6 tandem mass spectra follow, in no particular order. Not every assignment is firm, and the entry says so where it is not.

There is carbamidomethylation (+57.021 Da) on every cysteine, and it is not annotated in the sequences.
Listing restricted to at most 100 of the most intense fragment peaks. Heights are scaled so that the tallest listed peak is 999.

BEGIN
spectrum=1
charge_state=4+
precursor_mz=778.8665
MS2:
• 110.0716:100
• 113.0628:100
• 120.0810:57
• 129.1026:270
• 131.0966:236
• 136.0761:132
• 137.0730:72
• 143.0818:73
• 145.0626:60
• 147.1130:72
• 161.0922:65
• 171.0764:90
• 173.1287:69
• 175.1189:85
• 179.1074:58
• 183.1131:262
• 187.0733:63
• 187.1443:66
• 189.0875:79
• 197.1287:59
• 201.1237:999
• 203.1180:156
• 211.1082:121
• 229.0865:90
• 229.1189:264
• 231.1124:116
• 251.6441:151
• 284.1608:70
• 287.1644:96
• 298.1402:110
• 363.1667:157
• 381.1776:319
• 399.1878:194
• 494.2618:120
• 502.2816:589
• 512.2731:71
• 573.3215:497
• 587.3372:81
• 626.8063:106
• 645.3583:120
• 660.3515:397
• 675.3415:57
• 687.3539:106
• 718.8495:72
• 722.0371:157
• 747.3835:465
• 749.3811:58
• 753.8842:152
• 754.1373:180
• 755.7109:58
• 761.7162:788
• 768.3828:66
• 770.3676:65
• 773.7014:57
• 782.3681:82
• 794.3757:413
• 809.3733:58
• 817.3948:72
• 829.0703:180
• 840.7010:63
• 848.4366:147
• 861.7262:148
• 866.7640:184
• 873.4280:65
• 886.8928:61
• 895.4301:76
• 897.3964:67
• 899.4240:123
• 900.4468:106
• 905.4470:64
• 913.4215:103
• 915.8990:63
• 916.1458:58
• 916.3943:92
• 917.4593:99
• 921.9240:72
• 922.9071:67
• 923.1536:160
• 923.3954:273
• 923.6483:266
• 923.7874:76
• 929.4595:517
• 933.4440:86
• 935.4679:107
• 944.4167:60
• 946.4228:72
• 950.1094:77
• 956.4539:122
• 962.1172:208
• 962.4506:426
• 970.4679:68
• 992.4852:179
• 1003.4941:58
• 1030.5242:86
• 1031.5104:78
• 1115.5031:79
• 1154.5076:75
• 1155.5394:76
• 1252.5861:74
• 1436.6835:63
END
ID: EVSTLSDPGS(ph)PRRDVPSPYGSTSSAPVMR
Certainty: tentative
Also possible: EVSTLS(ph)DPGSPRRDVPSPYGSTSSAPVMR - speculative; EVS(ph)TLSDPGSPRRDVPSPYGSTSSAPVMR - speculative; EVST(ph)LSDPGSPRRDVPSPYGSTSSAPVMR - speculative
Assigned peaks, taking the likeliest candidate:
* 201.1237 = a2
* 502.2816 = y4
* 573.3215 = y5
* 747.3835 = y7
* 962.4506 = y27^3 isotope
* 794.3757 = y22^3
* 660.3515 = y6
* 229.1189 = b2
* 962.1172 = y27^3
* 399.1878 = b4-H2O
* 992.4852 = y10
* 203.1180 = y3^2
* 251.6441 = y4^2
* 861.7262 = y24^3
* 848.4366 = y8
* 136.0761 = imm Y
* 899.4240 = y25^3
* 211.1082 = b2-H2O
* 231.1124 = int(VM)
* 298.1402 = b3-H2O
* 935.4679 = y9
* 626.8063 = y12^2
* 687.3539 = y19^3
* 917.4593 = y9-H2O
* 287.1644 = y5^2
* 171.0764 = int(ST-H2O)
* 1030.5242 = y19^2
* 175.1189 = y1
* 189.0875 = int(ST)
* 895.4301 = y17-NH3^2
* 1155.5394 = y11
* 1252.5861 = y12
* 718.8495 = y14^2
* 921.9240 = b17-H2O^2
* 817.3948 = y16-NH3^2
* 512.2731 = b5-H2O
* 284.1608 = int(VPS)
* 768.3828 = y15^2
* 161.0922 = int(ST-CO)
* 1436.6835 = y14
* 145.0626 = int(GS)
* 197.1287 = int(VP)

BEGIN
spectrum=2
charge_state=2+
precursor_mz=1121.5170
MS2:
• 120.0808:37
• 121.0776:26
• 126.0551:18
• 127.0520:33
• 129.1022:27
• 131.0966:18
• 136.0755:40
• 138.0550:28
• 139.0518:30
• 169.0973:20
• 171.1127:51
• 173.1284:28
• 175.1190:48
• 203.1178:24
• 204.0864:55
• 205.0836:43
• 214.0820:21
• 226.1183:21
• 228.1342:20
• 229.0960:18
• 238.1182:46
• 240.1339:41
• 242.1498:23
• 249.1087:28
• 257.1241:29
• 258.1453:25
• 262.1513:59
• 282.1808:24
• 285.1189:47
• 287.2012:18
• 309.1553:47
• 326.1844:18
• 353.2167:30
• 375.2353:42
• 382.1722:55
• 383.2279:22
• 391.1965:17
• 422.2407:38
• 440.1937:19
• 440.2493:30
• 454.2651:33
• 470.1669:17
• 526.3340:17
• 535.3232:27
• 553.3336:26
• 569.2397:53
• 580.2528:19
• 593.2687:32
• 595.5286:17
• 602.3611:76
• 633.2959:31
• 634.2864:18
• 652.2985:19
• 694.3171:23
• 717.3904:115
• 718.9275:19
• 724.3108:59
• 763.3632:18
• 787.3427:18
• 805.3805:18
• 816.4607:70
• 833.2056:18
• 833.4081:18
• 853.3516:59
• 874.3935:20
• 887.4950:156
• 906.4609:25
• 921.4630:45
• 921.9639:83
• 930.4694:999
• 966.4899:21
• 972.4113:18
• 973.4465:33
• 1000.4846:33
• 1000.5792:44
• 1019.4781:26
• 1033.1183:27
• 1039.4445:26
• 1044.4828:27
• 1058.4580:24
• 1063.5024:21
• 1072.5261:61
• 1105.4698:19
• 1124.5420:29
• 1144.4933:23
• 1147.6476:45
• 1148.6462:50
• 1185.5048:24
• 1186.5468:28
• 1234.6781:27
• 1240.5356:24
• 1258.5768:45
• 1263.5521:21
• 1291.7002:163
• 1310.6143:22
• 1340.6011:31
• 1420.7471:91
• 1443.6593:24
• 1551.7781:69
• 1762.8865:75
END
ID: S(ph)GSAPPNMEGSFLAVDNLLSR
Certainty: tentative
Also possible: SGS(ph)APPNMEGSFLAVDNLLSR - speculative
Assigned peaks, taking the likeliest candidate:
* 930.4694 = y17^2
* 1291.7002 = y12
* 887.4950 = y8
* 717.3904 = y6
* 1420.7471 = y13
* 921.9639 = y17-NH3^2
* 602.3611 = y5
* 1762.8865 = y16
* 816.4607 = y7
* 1551.7781 = y14
* 1072.5261 = prec-H3PO4^2
* 262.1513 = y2
* 724.3108 = b8-H3PO4
* 853.3516 = b9-H3PO4
* 382.1722 = b5-H3PO4
* 569.2397 = int(PPNME)
* 171.1127 = int(AV)
* 1148.6462 = y10 isotope
* 175.1190 = y1
* 285.1189 = b4-H3PO4
* 309.1553 = int(PPN)
* 1147.6476 = y10
* 921.4630 = y17-H2O^2
* 1000.5792 = y9
* 375.2353 = y3
* 120.0808 = imm F
* 127.0520 = b2-H3PO4
* 593.2687 = b7-H3PO4
* 1234.6781 = y11
* 214.0820 = b3-H3PO4
* 228.1342 = int(NL)
* 169.0973 = int(AP)
* 440.1937 = int(PPNM)

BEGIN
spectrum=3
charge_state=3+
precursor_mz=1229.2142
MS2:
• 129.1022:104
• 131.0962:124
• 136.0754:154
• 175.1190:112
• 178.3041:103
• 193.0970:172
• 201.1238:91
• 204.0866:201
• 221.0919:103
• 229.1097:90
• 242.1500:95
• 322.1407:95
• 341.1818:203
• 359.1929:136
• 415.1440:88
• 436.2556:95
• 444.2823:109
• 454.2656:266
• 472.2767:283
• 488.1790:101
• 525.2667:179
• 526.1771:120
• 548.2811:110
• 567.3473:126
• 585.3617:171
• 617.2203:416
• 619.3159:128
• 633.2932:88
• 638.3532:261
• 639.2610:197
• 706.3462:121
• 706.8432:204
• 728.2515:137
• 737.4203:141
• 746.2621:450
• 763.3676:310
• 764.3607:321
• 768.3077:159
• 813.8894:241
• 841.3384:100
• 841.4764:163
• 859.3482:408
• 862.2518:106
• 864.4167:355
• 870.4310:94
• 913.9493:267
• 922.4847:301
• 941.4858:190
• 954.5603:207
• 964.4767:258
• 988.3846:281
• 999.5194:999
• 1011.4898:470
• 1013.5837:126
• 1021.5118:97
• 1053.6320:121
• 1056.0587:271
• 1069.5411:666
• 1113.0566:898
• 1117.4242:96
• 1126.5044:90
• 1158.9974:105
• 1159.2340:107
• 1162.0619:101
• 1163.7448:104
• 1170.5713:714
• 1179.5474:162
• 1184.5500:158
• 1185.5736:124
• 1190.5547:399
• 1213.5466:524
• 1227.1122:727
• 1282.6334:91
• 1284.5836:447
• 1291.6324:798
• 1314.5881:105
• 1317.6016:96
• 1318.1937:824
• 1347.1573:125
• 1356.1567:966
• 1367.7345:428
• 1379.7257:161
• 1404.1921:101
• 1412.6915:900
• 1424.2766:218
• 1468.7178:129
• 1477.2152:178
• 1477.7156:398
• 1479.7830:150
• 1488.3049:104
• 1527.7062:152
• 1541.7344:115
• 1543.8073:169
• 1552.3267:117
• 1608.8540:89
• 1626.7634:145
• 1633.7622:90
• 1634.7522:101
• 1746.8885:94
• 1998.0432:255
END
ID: GYTS(ph)DEELEELDSPLTSIVDKASDFTGSATSNAR
Certainty: good
Also possible: GYT(ph)SDEELEELDSPLTSIVDKASDFTGSATSNAR - speculative
Modified residues: phosphorylation on S4; Formula: C151H238N39O66P; Theoretical neutral mass: 3684.6204 Da
Assigned peaks, taking the likeliest candidate:
* 1356.1567 = y26^2
* 1113.0566 = y22^2
* 1291.6324 = y25^2
* 1227.1122 = y24^2
* 1170.5713 = y23^2
* 1069.5411 = y21^2
* 1213.5466 = y12
* 1011.4898 = y10
* 1284.5836 = y13
* 1477.7156 = y28^2 isotope
* 864.4167 = y9
* 764.3607 = y15^2
* 763.3676 = y8
* 913.9493 = y18^2
* 964.4767 = y19^2
* 813.8894 = y16^2
* 706.8432 = y14^2
* 1477.2152 = y28^2
* 193.0970 = a2
* 136.0754 = imm Y
* 1527.7062 = y15
* 1626.7634 = y16
* 1468.7178 = y28-NH3^2
* 619.3159 = y6
* 1347.1573 = y26-H2O^2
* 706.3462 = y7
* 1541.7344 = y29^2
* 175.1190 = y1
* 548.2811 = y5
* 862.2518 = b7
* 221.0919 = b2
* 1162.0619 = y23-NH3^2
* 1404.1921 = y27-NH3^2
* 322.1407 = b3
* 870.4310 = y17^2
* 1282.6334 = y25-H2O^2
* 201.1238 = int(SI)
* 1126.5044 = y11
* 1633.7622 = y31-H3PO4^2

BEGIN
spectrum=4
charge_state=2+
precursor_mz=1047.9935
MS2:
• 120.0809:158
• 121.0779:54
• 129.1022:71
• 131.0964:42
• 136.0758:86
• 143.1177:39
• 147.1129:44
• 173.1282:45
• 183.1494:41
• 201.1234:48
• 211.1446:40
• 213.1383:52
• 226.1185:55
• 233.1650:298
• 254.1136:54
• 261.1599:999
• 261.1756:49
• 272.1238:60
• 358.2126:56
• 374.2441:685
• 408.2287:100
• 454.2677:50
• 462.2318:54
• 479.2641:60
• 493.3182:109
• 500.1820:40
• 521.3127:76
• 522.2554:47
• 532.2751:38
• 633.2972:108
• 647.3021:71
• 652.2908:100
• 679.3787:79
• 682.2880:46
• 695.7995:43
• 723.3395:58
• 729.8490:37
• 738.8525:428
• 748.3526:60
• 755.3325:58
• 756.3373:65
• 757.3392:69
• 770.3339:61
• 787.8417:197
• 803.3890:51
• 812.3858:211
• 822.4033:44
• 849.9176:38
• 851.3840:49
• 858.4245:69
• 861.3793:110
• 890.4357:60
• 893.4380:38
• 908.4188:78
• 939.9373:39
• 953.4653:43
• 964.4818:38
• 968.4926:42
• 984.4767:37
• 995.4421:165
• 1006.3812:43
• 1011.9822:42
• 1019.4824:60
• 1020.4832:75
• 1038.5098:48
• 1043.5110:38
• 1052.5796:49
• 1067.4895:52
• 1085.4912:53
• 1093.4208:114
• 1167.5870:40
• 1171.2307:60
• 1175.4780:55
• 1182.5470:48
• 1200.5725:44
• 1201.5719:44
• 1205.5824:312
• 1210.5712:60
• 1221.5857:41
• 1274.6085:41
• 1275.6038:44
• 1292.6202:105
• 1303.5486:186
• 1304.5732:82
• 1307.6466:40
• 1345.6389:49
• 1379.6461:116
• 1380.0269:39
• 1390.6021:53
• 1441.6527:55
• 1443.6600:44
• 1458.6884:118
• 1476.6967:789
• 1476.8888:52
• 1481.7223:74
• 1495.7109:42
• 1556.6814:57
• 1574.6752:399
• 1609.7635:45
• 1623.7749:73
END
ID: LFLFPSSPISGGFGS(ph)EGSTK
Certainty: good
Modified residues: phosphorylation on S15; Formula: C93H140N21O32P; Theoretical neutral mass: 2093.9711 Da
Assigned peaks:
* 261.1599 = b2
* 374.2441 = b3
* 738.8525 = y16-H3PO4^2
* 1205.5824 = y13-H3PO4
* 233.1650 = a2
* 812.3858 = y17-H3PO4^2
* 787.8417 = y16^2
* 1303.5486 = y13
* 995.4421 = y11-H3PO4
* 120.0809 = imm F
* 1379.6461 = y15-H3PO4
* 1093.4208 = y11
* 861.3793 = y17^2
* 493.3182 = a4
* 1292.6202 = y14-H3PO4
* 408.2287 = int(FLF)
* 1304.5732 = y13 isotope
* 908.4188 = y10-H3PO4
* 521.3127 = b4
* 1623.7749 = y17-H3PO4
* 647.3021 = y7-H3PO4
* 129.1022 = y1-H2O
* 272.1238 = int(PSS)
* 358.2126 = int(LFP)
* 254.1136 = int(PSS-H2O)
* 1390.6021 = y14
* 851.3840 = y9-H3PO4
* 201.1234 = int(IS)
* 173.1282 = int(IS-CO)
* 147.1129 = y1
* 1006.3812 = y10
* 695.7995 = y14^2
* 183.1494 = int(PI-CO)
* 211.1446 = int(PI)

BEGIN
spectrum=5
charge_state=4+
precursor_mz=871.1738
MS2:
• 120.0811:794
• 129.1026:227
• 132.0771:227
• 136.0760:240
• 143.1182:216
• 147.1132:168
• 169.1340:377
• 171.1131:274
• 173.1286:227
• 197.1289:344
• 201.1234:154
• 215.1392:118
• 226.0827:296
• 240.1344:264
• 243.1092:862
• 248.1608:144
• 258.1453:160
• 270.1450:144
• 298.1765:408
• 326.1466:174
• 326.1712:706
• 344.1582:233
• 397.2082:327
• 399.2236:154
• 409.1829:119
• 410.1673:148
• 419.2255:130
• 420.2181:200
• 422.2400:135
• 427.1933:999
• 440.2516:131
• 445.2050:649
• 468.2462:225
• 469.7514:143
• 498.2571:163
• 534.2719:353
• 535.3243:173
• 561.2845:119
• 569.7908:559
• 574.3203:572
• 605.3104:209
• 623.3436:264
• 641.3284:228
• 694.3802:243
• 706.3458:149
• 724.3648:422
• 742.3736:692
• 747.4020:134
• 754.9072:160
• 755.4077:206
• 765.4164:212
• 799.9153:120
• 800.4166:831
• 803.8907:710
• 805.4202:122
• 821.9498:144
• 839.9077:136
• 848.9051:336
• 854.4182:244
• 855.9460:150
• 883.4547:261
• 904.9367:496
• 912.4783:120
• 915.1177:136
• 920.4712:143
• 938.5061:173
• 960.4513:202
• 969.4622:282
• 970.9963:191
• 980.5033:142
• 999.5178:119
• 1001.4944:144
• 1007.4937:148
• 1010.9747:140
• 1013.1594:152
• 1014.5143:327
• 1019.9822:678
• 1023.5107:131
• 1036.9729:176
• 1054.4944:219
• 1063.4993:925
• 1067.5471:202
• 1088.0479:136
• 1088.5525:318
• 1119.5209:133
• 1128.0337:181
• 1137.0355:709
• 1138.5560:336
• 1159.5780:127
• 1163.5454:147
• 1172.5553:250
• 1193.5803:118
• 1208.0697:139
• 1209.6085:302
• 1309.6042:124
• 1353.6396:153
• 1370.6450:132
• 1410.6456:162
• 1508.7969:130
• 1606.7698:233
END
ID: NQTTPVTPVEAAFSTETTPVTAEKT(ph)PEPTQTK
Certainty: firm
Modified residues: phosphorylation on T25; Formula: C147H238N37O58P; Theoretical neutral mass: 3480.6549 Da
Assigned peaks:
* 427.1933 = b4-H2O
* 1063.4993 = y19^2
* 243.1092 = b2
* 800.4166 = y7
* 120.0811 = imm F
* 803.8907 = y14^2
* 1137.0355 = y20^2
* 326.1712 = int(PVE)
* 742.3736 = b7
* 1019.9822 = y18^2
* 445.2050 = b4
* 574.3203 = y5
* 904.9367 = y16^2
* 724.3648 = b7-H2O
* 298.1765 = int(TPV)
* 169.1340 = int(PV-CO)
* 197.1289 = int(PV)
* 397.2082 = int(PVEA)
* 1014.5143 = y19-H3PO4^2
* 1088.5525 = y20-H3PO4^2 isotope
* 1209.6085 = b12
* 226.0827 = b2-NH3
* 969.4622 = y17^2
* 240.1344 = int(EK-H2O)
* 623.3436 = int(PVTPVE)
* 883.4547 = y8-H3PO4
* 1172.5553 = y21^2
* 854.4182 = y15^2
* 1606.7698 = y14
* 344.1582 = b3
* 641.3284 = b6
* 173.1286 = int(VT-CO)
* 129.1026 = y1-H2O
* 468.2462 = int(PVEAA)
* 1054.4944 = y19-H2O^2
* 755.4077 = y14-H3PO4^2 isotope
* 1067.5471 = b10
* 960.4513 = y17-H2O^2
* 970.9963 = y18-H3PO4^2
* 1128.0337 = y20-H2O^2
* 326.1466 = b3-H2O
* 938.5061 = b9
* 147.1132 = y1
* 498.2571 = int(PVTAE)
* 1410.6456 = y12
* 754.9072 = y14-H3PO4^2
* 258.1453 = int(EK)
* 201.1234 = int(VT)
* 399.2236 = int(TTPV)
* 1013.1594 = y28^3
* 855.9460 = y16-H3PO4^2
* 1163.5454 = y21-H2O^2
* 248.1608 = y2
* 1010.9747 = y18-H2O^2
* 1208.0697 = y22^2
* 1088.0479 = y20-H3PO4^2
* 1370.6450 = y25^2
* 1508.7969 = y14-H3PO4
* 1309.6042 = y11
* 805.4202 = y15-H3PO4^2

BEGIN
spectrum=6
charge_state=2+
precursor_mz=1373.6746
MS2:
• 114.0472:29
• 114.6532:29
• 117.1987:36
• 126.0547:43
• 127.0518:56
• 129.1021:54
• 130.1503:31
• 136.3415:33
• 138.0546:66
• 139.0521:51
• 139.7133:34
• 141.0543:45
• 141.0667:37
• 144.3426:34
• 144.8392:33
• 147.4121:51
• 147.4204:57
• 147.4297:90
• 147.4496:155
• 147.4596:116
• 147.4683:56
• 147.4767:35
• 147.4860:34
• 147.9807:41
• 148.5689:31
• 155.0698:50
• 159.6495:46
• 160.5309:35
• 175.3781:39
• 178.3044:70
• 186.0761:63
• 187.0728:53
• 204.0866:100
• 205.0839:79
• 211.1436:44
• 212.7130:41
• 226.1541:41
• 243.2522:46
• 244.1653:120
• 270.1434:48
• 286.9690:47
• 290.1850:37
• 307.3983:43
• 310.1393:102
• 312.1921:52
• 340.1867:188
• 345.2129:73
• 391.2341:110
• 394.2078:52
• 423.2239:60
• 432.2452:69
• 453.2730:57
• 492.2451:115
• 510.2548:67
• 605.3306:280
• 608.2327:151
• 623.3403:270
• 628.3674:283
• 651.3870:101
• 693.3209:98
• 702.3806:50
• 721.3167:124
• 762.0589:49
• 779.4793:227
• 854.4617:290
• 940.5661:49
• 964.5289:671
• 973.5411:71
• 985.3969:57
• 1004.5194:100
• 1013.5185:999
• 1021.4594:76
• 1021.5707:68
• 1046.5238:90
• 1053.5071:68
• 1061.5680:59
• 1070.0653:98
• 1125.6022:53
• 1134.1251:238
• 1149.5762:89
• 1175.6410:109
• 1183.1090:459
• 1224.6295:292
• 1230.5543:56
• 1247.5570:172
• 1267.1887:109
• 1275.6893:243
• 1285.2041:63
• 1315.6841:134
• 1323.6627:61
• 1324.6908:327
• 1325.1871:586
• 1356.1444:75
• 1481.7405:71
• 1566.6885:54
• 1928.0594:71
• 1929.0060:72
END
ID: unassigned

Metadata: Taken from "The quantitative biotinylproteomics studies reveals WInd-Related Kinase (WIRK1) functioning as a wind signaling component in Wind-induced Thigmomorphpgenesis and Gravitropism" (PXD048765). The sample under study is from Arabidopsis thaliana. The data come from Orbitrap Fusion Lumos.